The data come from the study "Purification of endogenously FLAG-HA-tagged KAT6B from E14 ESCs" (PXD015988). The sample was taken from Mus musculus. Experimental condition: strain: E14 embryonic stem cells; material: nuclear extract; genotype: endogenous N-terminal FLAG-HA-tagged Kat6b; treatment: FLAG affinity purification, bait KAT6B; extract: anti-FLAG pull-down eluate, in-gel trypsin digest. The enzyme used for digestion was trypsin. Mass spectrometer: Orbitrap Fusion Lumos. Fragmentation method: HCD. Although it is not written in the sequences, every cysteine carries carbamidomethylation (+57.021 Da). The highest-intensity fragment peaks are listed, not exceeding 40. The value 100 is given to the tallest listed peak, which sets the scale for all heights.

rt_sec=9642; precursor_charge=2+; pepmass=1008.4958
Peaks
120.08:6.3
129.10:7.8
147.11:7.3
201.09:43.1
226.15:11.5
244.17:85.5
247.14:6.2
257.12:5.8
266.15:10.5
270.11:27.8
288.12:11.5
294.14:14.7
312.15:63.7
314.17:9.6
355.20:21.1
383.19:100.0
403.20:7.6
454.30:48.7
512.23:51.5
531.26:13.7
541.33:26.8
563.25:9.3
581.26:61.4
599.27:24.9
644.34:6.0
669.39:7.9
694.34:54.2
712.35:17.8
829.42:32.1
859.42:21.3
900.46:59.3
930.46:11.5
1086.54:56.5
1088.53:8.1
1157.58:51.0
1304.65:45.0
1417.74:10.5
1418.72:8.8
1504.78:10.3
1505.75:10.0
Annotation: imm F = 120.08; y1-18 = 129.10; y1 = 147.11; AE internal = 201.09; y2-18 = 226.15; y2 = 244.17; AES-18 internal = 270.11; AES internal = 288.12; b3-18 = 294.14; b3 = 312.15; LAE internal = 314.17; a4 = 355.20; b4 = 383.19; y4 = 454.30; b5 = 512.23; y5 = 541.33; b6-18 = 581.26; b6 = 599.27; y6 = 669.39; b7-18 = 694.34; b7 = 712.35; y7 = 829.42; b8 = 859.42; y8 = 900.46; b9 = 930.46; y9 = 1086.54; y10 = 1157.58; y11 = 1304.65; y12 = 1417.74
Proposed peptide: [Gln->pyro-Glu]-QSLAESLFAWACQSPLPK, very high, 99%
PTMs: cyclisation to pyroglutamate on the N-terminus; Monoisotopic mass: 2014.9822 Da; Error: -2.6 ppm; Intensity explained: 91%; Backbone bonds with an ion: 14 of 17; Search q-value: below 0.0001; Protein match: MKIAA0225 protein (Nup205, Q6ZQG1)